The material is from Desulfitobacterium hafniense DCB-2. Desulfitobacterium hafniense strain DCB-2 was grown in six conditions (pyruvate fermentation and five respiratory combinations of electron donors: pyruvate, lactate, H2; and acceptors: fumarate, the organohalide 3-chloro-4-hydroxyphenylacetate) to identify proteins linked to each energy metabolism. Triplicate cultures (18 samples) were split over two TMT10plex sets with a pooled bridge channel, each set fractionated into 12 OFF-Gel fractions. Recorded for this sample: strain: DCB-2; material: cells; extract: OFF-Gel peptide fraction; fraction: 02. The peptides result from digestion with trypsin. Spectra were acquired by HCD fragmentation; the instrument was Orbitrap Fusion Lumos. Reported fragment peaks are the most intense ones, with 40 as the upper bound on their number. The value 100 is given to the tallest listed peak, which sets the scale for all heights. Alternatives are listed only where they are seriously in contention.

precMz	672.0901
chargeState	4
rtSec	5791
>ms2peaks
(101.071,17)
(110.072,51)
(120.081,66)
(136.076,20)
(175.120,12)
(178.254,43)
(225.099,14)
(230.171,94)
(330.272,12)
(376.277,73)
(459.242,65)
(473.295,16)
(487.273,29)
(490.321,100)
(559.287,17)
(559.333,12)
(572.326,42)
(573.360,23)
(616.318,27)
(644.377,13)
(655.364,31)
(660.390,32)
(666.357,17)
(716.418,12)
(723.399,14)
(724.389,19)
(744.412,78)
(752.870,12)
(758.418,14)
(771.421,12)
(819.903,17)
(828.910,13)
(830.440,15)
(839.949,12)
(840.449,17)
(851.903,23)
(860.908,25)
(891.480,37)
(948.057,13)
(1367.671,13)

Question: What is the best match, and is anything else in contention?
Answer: [+229.1629]-NDLTAFM[+15.9949]ESLHSELQSM[+15.9949]NK[+229.1629] - 0.99

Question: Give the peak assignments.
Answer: 376.277: y1; 490.321: y2; 724.389: y4; 459.242: b2; 572.326: b3; 744.412: b5; 891.480: b6; 1367.671: b10; 752.870: b11++; 860.908: b13++; 473.295: y2-NH3; 573.360: y3-CH4SO; 660.390: y4-CH4SO; 655.364: b4-H2O; 851.903: b13-H2O++; 716.418: a5; 225.099: HS internal; 101.071: imm Q; 110.072: imm H; 120.081: imm F; 230.171: intact tag

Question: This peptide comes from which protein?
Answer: Glycoside hydrolase family 18 (Dhaf_4489, B8FWJ2), residues 477 to 495.

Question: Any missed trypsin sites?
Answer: No.

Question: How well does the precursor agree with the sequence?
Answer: The theoretical value, m/z 672.0871, yields a relative error of +4.5 ppm.

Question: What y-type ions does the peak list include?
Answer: y1, y2 and y4.